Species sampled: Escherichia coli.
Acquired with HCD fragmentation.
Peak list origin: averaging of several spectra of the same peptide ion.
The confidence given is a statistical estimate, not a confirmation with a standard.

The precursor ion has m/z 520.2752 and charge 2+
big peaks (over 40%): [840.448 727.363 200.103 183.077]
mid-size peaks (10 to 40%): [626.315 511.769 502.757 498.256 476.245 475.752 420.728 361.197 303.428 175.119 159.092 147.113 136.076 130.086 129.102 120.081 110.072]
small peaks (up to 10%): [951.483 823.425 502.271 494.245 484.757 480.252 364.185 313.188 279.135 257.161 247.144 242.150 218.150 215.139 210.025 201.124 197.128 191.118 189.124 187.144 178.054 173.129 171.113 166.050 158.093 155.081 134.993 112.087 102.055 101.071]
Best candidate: AQLTQHWR
Match confidence: very strong, 99%
Could also be: none
Molecular formula: C46H70N16O12 | Calculated monoisotopic mass: 1038.5359 Da | Intensity explained: 69% | Cleavages seen: 7 of 7 | Stretches of unproven order: none
Explained peaks:
175.119	y1 +R
361.197	y2 +W
498.256	y3 +H
626.315	y4 +Q
727.363	y5 +T
364.185	y5++
840.448	y6 +L
420.728	y6++
484.757	y7++ +Q
200.103	b2 +AQ
313.188	b3 +L
158.093	y1-NH3
480.252	y3-H2O
823.425	y6-NH3
951.483	y7-NH3
475.752	y7-H2O++
476.245	y7-NH3++
183.077	b2-NH3
187.144	int. LT-CO
197.128	int. LT-H2O
215.139	int. LT
242.150	int. QL
101.071	Imm-Q
110.072	Imm-H
112.087	Imm-R-NH3
159.092	Imm-W